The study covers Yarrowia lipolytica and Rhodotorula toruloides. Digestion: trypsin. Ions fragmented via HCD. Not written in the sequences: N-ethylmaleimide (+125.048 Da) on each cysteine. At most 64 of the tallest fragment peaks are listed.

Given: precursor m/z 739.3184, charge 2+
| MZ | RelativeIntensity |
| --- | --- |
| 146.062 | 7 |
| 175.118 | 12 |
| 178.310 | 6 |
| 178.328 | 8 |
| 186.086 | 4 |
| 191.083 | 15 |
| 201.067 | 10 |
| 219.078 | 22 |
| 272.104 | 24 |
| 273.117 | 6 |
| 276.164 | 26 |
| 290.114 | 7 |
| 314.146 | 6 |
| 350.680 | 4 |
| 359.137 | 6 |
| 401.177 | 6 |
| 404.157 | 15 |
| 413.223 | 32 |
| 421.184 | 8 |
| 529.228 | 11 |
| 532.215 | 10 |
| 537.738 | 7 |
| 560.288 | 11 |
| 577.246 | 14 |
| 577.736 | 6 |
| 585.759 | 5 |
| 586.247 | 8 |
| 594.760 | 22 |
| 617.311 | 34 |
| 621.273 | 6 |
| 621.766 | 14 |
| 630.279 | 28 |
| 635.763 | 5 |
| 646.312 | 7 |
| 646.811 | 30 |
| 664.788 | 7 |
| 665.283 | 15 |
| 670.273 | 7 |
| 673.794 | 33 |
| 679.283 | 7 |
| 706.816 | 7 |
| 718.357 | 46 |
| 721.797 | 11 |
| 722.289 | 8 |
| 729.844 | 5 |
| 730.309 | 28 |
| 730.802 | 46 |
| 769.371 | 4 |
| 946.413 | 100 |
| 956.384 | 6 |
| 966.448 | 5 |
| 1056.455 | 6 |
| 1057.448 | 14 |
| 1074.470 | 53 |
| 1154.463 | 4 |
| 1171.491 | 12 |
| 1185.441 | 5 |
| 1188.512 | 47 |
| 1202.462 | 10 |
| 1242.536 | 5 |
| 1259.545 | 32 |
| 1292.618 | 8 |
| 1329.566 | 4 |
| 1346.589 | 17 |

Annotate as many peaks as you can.
  175.118 y1
  276.164 y2
  413.223 y3
  560.288 y4
  617.311 y5
  718.357 y6
  946.413 y7
  1074.470 y8
  537.738 y8²⁺
  1188.512 y9
  594.760 y9²⁺
  1259.545 y10
  630.279 y10²⁺
  1346.589 y11
  673.794 y11²⁺
  219.078 b2
  290.114 b3
  404.157 b4
  532.215 b5
  1202.462 b10
  350.680 y6-H2O²⁺
  1056.455 y8-H2O
  1057.448 y8-NH3
  529.228 y8-NH3²⁺
  1171.491 y9-NH3
  585.759 y9-H2O²⁺
  586.247 y9-NH3²⁺
  621.273 y10-H2O²⁺
  621.766 y10-NH3²⁺
  1329.566 y11-NH3
  664.788 y11-H2O²⁺
  665.283 y11-NH3²⁺
  201.067 b2-H2O
  272.104 b3-H2O
  1185.441 b10-NH3
  191.083 a2
  730.309 precursor-H2O²⁺
  730.802 precursor-NH3²⁺
  186.086 AN internal
  273.117 SAN internal
  314.146 ANQ internal
  401.177 SANQ internal

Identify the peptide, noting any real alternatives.
MSANQCTGFHTR (prob. 0.99)

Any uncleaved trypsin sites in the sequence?
None.

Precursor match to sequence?
Calculated m/z: 739.3192; error: -1.1 ppm.